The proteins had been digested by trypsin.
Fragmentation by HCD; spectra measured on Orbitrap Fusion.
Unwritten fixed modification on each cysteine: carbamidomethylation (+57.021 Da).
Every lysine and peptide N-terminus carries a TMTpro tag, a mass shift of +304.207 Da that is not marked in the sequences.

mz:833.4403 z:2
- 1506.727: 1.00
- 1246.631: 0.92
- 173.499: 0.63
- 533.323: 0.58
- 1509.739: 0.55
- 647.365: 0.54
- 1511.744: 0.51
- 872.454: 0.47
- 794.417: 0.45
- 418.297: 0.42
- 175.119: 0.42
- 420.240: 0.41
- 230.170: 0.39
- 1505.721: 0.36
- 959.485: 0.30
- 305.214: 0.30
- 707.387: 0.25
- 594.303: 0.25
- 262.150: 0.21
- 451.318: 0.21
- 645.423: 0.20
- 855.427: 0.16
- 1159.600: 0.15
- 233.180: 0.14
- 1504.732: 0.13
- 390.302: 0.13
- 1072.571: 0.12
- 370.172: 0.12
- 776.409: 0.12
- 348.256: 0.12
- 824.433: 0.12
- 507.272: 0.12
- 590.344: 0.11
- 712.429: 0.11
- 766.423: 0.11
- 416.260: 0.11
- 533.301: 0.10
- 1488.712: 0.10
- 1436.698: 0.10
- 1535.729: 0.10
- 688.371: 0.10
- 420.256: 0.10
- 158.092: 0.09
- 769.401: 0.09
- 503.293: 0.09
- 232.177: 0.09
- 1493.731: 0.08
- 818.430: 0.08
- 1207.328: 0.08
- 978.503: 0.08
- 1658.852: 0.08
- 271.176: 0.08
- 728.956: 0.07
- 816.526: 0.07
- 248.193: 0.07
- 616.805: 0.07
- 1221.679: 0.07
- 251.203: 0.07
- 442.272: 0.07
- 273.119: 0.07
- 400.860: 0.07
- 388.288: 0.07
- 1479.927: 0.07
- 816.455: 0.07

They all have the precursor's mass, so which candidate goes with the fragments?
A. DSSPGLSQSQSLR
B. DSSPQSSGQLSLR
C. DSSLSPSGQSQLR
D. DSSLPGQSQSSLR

C
Matches (b and y ions) = 8 for A, 7 for B, 15 for C and 9 for D.

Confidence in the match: 99%
Peak assignments: 158.092 y1-NH3, 175.119 y1, 271.176 y2-NH3, 273.119 internal SGQ, 305.214 whole tag, 370.172 internal PSGQ, 416.260 y3, 420.240 b1, 503.293 y4, 507.272 b2, 594.303 b3, 688.371 y6, 707.387 b4, 766.423 a5, 776.409 b5-H2O, 794.417 b5, 824.433 parent-H2O++, 855.427 y8-NH3, 872.454 y8, 959.485 y9, 978.503 b7, 1072.571 y10, 1159.600 y11, 1246.631 y12